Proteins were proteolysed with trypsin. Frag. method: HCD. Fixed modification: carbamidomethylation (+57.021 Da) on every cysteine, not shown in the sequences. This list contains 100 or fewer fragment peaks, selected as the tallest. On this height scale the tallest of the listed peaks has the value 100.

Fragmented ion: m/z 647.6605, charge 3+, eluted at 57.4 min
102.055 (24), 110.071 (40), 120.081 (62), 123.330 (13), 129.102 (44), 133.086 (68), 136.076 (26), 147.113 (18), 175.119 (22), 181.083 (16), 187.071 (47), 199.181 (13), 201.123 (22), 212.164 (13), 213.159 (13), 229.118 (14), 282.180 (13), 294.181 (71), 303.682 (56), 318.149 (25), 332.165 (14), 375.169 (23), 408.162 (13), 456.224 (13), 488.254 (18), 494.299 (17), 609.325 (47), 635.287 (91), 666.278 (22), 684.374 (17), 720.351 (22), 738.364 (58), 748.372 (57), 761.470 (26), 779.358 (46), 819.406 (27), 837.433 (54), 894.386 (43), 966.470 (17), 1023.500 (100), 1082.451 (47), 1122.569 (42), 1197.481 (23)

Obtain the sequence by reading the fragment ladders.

The precursor's neutral mass is 1939.960 Da, given m/z 647.6605 and charge 3+.

y ions in order from the C-terminus, measured from water plus a proton (19.018):
y1 147.113: +128.095 = K
y2 294.181: +147.068 = F
y4 494.299: +200.118 = a gap (could be L/I + S, or T + V, in either order)
y5 609.325: +115.026 = D
y6 738.364: +129.039 = E
y7 837.433: +99.069 = V
y8 966.470: +129.037 = E
y9 1023.500: +57.030 = G
y10 1122.569: +99.069 = V
From the final y ion to the full peptide (MH+): 818.40 = residues left unassigned

The b ladder begins at 1.007 (a proton) and is read from the N-terminus:
b? 375.169: +374.162 = residues left unassigned
b? 488.254: +113.085 = L/I
b? 635.287: +147.033 = M(+15.99)
b? 748.372: +113.085 = L/I
b? 819.406: +71.034 = A

From these steps alone: [374.162 Da]LM(+15.99)LAVGEVED[200.118 Da]FK. L is written for L/I.

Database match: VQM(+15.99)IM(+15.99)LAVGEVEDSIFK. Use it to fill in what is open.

VQM(+15.99) accounts for the 374.162 gap (calc. 374.162).
SI accounts for the 200.118 gap (calc. 200.116).
Peptide mass: 1939.963 Da (calculated).

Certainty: 0.99
Peak annotations: 102.055 immonium E | 120.081 immonium F | 129.102 y1-H2O+ | 147.113 y1+ | 187.071 int. GE | 201.123 int. SI | 229.118 int. EV | 294.181 y2+ | 332.165 int. M(+15.99)LA | 375.169 b3+ | 408.162 int. M(+15.99)IM(+15.99) | 488.254 b4+ | 494.299 y4+ | 609.325 y5+ | 635.287 b5+ | 684.374 b6-CH4SO+ | 720.351 y6-H2O+ | 738.364 y6+ | 748.372 b6+ | 819.406 b7+ | 837.433 y7+ | 966.470 y8+ | 1023.500 y9+ | 1122.569 y10+